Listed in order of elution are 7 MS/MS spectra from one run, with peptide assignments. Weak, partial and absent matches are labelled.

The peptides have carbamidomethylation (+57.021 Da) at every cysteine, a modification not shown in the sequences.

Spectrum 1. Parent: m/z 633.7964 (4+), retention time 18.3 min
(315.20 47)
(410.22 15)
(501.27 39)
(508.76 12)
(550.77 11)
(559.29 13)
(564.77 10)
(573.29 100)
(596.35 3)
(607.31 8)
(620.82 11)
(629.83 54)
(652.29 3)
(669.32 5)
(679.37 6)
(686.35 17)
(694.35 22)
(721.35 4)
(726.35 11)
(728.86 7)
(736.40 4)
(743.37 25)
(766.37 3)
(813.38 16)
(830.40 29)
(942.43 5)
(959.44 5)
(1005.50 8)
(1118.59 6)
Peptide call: unidentified

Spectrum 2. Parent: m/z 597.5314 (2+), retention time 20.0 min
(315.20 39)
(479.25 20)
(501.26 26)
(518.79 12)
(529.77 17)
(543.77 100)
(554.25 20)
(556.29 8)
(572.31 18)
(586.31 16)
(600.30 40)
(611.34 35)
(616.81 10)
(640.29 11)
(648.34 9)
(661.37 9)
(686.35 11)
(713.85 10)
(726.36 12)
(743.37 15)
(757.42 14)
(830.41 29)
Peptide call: not identified

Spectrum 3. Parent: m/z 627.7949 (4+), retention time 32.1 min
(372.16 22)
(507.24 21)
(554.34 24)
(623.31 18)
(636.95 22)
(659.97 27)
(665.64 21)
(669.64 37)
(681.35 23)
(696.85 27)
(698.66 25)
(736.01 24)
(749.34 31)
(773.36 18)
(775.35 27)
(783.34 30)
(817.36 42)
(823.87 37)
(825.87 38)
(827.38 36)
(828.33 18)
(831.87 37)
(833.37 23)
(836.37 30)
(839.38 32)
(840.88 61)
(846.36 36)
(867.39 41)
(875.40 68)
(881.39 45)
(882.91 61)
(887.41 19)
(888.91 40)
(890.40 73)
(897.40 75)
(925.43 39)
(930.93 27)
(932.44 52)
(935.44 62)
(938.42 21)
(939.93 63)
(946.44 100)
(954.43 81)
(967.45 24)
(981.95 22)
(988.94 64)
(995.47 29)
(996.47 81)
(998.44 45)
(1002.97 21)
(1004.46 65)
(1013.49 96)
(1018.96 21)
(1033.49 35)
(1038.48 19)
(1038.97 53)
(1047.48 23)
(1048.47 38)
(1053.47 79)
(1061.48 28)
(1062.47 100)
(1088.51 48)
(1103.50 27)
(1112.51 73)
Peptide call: no reliable match

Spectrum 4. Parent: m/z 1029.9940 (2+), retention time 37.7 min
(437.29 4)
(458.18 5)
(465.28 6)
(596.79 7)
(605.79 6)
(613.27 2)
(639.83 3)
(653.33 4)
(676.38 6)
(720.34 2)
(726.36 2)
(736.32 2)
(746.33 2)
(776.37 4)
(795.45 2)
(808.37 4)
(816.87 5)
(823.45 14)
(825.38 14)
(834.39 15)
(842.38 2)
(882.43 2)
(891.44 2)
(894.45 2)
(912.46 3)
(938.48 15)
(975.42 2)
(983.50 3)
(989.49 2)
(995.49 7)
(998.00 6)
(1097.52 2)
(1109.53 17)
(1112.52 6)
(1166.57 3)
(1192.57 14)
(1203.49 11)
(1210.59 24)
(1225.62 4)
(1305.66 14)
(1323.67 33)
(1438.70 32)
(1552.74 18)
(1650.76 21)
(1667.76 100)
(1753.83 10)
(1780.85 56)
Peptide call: unassigned

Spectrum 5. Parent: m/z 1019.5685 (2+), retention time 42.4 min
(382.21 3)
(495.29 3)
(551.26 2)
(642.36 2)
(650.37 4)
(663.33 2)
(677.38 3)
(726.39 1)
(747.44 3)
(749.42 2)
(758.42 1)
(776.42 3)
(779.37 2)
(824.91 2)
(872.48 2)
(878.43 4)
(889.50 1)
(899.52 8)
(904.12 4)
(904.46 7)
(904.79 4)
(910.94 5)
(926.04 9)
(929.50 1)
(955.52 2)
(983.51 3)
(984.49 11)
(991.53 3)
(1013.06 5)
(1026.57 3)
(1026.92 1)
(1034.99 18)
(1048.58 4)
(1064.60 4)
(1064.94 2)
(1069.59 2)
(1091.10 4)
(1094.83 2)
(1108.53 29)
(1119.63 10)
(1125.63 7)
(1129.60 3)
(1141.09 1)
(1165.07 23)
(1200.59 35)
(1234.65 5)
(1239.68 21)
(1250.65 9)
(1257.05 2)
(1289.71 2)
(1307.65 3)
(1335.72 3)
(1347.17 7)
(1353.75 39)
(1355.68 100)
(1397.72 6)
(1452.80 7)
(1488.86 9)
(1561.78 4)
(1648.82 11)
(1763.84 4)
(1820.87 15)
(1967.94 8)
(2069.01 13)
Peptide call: not identified

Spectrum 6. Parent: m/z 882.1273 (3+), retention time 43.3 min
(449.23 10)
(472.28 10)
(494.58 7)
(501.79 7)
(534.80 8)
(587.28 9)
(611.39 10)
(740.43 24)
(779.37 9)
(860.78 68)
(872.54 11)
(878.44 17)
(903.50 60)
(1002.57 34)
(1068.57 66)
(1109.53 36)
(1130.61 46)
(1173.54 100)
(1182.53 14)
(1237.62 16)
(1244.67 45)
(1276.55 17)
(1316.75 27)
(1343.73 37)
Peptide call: RDILLEYVQNVKPEFM[Oxidation]EMFVK
Confidence: 50%
Other candidates: RDILLEYVQNVKPEFMEM[Oxidation]FVK (40%)
Same sequence; the site is what is uncertain.
Fragment assignments, assuming the first:
1173.54 → y_9
903.50 → b_7
1130.61 → b_9
1244.67 → b_10
1343.73 → b_11
1109.53 → y_9-64
1002.57 → b_8
740.43 → b_6
611.39 → b_5
587.28 → y_9^2
501.79 → b_8^2

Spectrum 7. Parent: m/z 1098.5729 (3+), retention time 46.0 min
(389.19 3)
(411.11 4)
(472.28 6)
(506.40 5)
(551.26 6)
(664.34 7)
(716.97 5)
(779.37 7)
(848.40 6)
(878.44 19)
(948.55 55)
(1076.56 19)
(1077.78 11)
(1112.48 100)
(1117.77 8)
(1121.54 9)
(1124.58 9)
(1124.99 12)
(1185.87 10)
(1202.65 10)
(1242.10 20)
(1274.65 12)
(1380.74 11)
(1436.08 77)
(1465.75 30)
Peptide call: unidentified

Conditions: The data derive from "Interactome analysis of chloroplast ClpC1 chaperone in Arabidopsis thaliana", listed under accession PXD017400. Organism(s): Arabidopsis thaliana. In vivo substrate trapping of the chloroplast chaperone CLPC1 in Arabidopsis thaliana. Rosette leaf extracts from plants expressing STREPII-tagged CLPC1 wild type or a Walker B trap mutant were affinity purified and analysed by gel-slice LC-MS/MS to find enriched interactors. Recorded for this sample: material: rosette leaf, StrepTactin affinity eluate. Protein digestion was performed with trypsin. Recorded on Q Exactive.